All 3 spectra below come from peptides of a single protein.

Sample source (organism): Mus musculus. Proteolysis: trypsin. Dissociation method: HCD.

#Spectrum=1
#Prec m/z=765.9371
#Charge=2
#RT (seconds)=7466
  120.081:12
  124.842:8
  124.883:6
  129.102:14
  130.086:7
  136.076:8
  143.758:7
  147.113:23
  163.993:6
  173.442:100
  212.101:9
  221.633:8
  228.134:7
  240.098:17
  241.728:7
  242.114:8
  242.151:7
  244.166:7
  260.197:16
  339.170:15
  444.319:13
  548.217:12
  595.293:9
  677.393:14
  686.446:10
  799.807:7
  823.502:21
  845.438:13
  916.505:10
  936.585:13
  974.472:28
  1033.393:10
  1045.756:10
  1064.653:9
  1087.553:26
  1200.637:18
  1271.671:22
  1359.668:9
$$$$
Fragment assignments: y1-18 at 129.10; y1-17 at 130.09; y1 at 147.11; a2 at 212.10; internal QV at 228.13; b2 at 240.10; internal QL at 242.15; y2 at 260.20; b3 at 339.17; y4 at 444.32; b5 at 595.29; y6 at 686.45; y7 at 823.50; b7 at 845.44; y8 at 936.59; b8 at 974.47; y9 at 1064.65; b9 at 1087.55; b10 at 1200.64; b11 at 1271.67
Interpretation: [Gln->pyro-Glu]-QQVQQLHELLALK
Estimated confidence: 99%

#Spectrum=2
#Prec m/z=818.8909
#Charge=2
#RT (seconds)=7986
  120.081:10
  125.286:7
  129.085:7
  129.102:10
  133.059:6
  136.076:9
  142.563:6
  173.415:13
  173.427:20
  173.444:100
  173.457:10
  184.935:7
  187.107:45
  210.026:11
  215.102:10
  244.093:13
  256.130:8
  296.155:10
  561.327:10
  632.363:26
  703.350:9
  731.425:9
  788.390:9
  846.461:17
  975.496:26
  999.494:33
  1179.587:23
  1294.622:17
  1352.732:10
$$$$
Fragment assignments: immonium F at 120.08; y1-18 at 129.10; a2 at 187.11; b2 at 215.10; y5 at 561.33; y6 at 632.36; y7 at 731.43; y8 at 846.46; y9 at 975.50; y11 at 1179.59; y12 at 1294.62
Interpretation: DVQDGFEDVATELAK
Estimated confidence: 99%

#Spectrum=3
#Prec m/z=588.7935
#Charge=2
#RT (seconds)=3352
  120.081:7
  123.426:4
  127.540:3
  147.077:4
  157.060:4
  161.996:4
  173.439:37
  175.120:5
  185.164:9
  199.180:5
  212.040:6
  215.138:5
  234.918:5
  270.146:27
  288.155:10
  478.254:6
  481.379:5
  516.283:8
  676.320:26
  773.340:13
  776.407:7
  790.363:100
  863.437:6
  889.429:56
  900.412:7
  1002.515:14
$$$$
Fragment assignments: a2 at 147.08; b2-18 at 157.06; y1 at 175.12; b3-18 at 270.15; b3 at 288.16; y4 at 516.28; y5 at 676.32; y6-17 at 773.34; y6 at 790.36; y7 at 889.43; y8 at 1002.52
Interpretation: SSLVNC[Carbamidomethyl]NNLR
Estimated confidence: 99%

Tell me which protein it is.
Leucine-rich repeat and coiled-coil domain-containing protein 1 (Lrrcc1, Q69ZB0).

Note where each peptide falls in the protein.
SSLVNCNNLR (386-395), QQVQQLHELLALK (566-578), DVQDGFEDVATELAK (650-664).

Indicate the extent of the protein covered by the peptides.
4%, that is 38 of 1026 residues.